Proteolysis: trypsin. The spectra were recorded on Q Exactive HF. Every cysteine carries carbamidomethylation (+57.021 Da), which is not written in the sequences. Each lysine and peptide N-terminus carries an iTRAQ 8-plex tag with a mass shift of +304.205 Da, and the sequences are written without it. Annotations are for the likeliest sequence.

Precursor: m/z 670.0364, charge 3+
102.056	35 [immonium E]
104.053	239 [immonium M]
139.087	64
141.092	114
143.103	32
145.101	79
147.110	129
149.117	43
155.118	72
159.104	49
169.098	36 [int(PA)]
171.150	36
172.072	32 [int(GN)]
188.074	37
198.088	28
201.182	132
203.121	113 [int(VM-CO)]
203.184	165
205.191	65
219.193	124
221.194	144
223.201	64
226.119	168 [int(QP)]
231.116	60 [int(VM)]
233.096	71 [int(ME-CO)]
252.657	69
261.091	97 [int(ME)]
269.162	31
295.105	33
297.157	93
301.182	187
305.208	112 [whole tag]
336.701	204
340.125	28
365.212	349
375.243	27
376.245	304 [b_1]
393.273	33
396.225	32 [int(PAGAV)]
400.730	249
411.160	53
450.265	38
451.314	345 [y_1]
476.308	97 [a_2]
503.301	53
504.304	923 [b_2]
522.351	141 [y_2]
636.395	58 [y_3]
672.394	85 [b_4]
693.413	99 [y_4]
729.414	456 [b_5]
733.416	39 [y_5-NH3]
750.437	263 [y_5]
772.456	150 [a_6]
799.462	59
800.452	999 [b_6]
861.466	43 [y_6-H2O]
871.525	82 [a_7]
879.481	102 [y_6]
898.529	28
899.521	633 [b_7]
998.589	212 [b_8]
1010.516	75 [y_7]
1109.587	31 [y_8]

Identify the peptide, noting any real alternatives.
AQPAGAVVMEGGNAK
Probability: 0.99

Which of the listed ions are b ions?
b1, b2, b4, b5, b6, b7 and b8.

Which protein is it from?
Pleiotropic regulator 1 (PLRG1, A0A452EJH1), residues 159 to 173 (other genes whose proteins hold it: 1).

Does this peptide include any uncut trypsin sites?
None were missed.

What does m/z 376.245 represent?
For m/z 376.245, the assignment is b_1: the first residue (A), charge 1+.